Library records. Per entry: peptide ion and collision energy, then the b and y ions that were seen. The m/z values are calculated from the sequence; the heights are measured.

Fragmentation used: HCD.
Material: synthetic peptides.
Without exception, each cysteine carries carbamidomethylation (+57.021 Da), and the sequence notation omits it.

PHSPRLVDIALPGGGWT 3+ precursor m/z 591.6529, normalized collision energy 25
120.066 (21) y(1)
235.119 (13) b(2)
306.145 (9) y(2)
322.151 (2) b(3)
451.746 (8) b(8)^2
508.288 (9) b(9)^2
543.806 (52) b(10)^2
574.262 (33) y(6)
600.348 (78) b(11)^2
648.875 (5) b(12)^2
677.385 (5) b(13)^2
677.878 (9) y(13)^2
705.896 (18) b(14)^2
726.404 (4) y(14)^2
734.407 (100) b(15)^2
827.447 (22) b(16)^2
902.484 (4) b(8)
1015.568 (3) b(9)
1086.605 (13) b(10)
1199.690 (33) b(11)
1467.807 (2) b(15)

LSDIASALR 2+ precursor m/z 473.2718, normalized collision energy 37
175.119 (32) y(1)
201.123 (38) b(2)
288.203 (5) y(2)
315.700 (1) y(6)^2
316.150 (35) b(3)
359.240 (8) y(3)
446.272 (39) y(4)
517.309 (100) y(5)
630.393 (53) y(6)
658.341 (1) b(7)
745.420 (56) y(7)
832.452 (56) y(8)

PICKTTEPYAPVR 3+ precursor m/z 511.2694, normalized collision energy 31
175.119 (9) y(1)
186.124 (5) y(3)^2
211.144 (12) b(2)
221.642 (1) y(4)^2
274.187 (1) y(2)
300.662 (1) b(5)^2
303.174 (1) y(5)^2
351.186 (2) b(6)^2
351.700 (57) y(6)^2
371.175 (11) b(3)
371.240 (44) y(3)
415.707 (6) b(7)^2
442.277 (54) y(4)
464.234 (10) b(8)^2
499.270 (7) b(4)
545.766 (2) b(9)^2
581.317 (5) y(10)^2
600.317 (3) b(5)
605.341 (45) y(5)
629.810 (1) b(11)^2
661.332 (16) y(11)^2
701.365 (3) b(6)
702.393 (100) y(6)
717.874 (7) y(12)^2
830.408 (12) b(7)
831.436 (11) y(7)
932.484 (7) y(8)
1033.531 (12) y(9)
1090.524 (1) b(9)
1161.626 (2) y(10)

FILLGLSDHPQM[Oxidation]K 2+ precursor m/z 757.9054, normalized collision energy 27
147.113 (5) y(1)
261.160 (88) b(2)
294.148 (7) y(2)
374.244 (84) b(3)
422.207 (3) y(3)
486.234 (2) y(8)^2
487.328 (10) b(4)
514.745 (11) y(9)^2
519.260 (45) y(4)
544.349 (18) b(5)
571.287 (31) y(10)^2
627.829 (84) y(11)^2
656.318 (22) y(5)
657.433 (8) b(6)
684.371 (10) y(12)^2
684.853 (4) b(12)^2
744.465 (2) b(7)
771.345 (10) y(6)
858.377 (38) y(7)
859.492 (3) b(8)
971.461 (18) y(8)
996.551 (22) b(9)
1028.483 (100) y(9)
1141.567 (45) y(10)
1221.663 (4) b(11)
1254.651 (35) y(11)
1368.698 (4) b(12)

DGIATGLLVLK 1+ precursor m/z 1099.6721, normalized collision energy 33
147.113 (8) y(1)
260.197 (17) y(2)
286.140 (17) b(3)
357.177 (14) b(4)
359.265 (25) y(3)
458.225 (14) b(5)
472.349 (45) y(4)
515.246 (42) b(6)
585.433 (11) y(5)
628.330 (100) b(7)
642.455 (24) y(6)
741.414 (78) b(8)
743.503 (22) y(7)
814.540 (16) y(8)
840.483 (36) b(9)
953.567 (4) b(10)
984.645 (17) y(10)

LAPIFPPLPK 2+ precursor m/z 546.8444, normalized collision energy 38
147.113 (13) y(1)
185.128 (13) b(2)
244.166 (46) y(2)
276.181 (3) y(5)^2
282.181 (6) b(3)
357.250 (4) y(3)
454.302 (16) y(4)
454.784 (10) y(8)^2
551.355 (100) y(5)
698.424 (68) y(6)
736.439 (4) b(7)
811.508 (20) y(7)
908.560 (13) y(8)

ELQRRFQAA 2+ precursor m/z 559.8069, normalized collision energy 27
161.092 (17) y(2)
243.134 (8) b(2)
289.151 (3) y(3)
342.201 (9) b(5)^2
374.714 (3) y(6)^2
415.735 (12) b(6)^2
436.219 (4) y(4)
438.744 (4) y(7)^2
479.764 (11) b(7)^2
495.286 (100) y(8)^2
515.283 (23) b(8)^2
527.294 (4) b(4)
592.320 (11) y(5)
683.395 (5) b(5)

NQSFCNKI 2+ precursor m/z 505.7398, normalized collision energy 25
132.102 (7) y(1)
243.109 (68) b(2)
260.197 (7) y(2)
267.639 (1) y(4)^2
330.141 (8) b(3)
341.173 (1) y(5)^2
374.240 (11) y(3)
384.689 (1) y(6)^2
440.193 (2) b(7)^2
448.718 (8) y(7)^2
477.209 (1) b(4)
534.270 (17) y(4)
637.240 (1) b(5)
681.339 (26) y(5)
751.283 (1) b(6)
768.371 (100) y(6)
896.429 (1) y(7)